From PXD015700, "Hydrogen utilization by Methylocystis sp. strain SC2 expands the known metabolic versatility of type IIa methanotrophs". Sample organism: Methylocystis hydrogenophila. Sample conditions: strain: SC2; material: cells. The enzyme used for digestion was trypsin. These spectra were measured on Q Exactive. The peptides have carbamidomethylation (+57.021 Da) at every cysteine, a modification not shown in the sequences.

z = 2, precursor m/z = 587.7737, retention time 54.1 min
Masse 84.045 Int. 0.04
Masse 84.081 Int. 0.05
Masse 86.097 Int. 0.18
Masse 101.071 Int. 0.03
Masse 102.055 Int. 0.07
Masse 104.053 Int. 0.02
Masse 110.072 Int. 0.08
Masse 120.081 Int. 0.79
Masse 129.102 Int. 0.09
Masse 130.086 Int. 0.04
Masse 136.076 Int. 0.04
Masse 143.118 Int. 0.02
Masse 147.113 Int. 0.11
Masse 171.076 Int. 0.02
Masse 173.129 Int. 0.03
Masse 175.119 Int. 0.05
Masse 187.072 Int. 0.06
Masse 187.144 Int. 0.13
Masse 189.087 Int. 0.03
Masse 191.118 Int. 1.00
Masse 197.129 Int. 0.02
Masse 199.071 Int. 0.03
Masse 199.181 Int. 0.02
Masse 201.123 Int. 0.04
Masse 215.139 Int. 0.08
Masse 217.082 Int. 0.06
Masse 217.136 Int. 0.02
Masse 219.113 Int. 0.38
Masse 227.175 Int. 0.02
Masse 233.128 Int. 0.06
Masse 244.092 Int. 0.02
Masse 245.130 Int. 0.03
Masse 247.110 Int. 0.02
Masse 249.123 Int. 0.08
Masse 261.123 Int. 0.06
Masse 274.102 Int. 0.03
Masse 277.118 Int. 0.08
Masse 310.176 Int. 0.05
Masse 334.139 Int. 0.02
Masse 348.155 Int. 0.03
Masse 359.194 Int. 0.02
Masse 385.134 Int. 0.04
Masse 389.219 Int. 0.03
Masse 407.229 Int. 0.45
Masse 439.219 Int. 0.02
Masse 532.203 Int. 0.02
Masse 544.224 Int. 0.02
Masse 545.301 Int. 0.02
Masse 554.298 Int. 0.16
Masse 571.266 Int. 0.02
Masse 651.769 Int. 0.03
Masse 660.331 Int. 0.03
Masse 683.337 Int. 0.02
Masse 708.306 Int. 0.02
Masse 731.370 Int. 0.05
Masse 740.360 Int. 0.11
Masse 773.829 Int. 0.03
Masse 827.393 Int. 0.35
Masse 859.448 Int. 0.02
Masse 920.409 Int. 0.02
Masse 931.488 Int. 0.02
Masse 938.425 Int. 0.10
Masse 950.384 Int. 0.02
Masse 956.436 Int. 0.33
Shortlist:
* AFESGEFPYK: 99%
PTMs: none
Chemical formula: C56H75N11O17
Calculated mass: 1173.5342 Da
Matched intensity: 80%
Cleavages seen: 8 of 9
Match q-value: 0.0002
From protein: ADP/GDP-polyphosphate phosphotransferase (ppk2, A0ABX6ELM4)
Position in protein: 56-65
Marked peaks:
147.11 y1 +K
310.18 y2 +Y
407.23 y3 +P
554.30 y4 +F
683.34 y5 +E
740.36 y6 +G
827.39 y7 +S
956.44 y8 +E
219.11 b2 +AF
348.16 b3 +E
129.10 y1-H2O
130.09 y1-NH3
389.22 y3-H2O
938.43 y8-H2O
191.12 a2
187.07 internal-GE
189.09 internal-ES-CO
199.07 internal-ES-H2O
217.08 internal-ES
233.13 internal-PY-CO
245.13 internal-FP
249.12 internal-FE-CO
261.12 internal-PY
274.10 internal-ESG
277.12 internal-FE
334.14 internal-GEF
84.05 imm. E-H2O
84.08 imm. K-NH3
102.06 imm. E
120.08 imm. F
136.08 imm. Y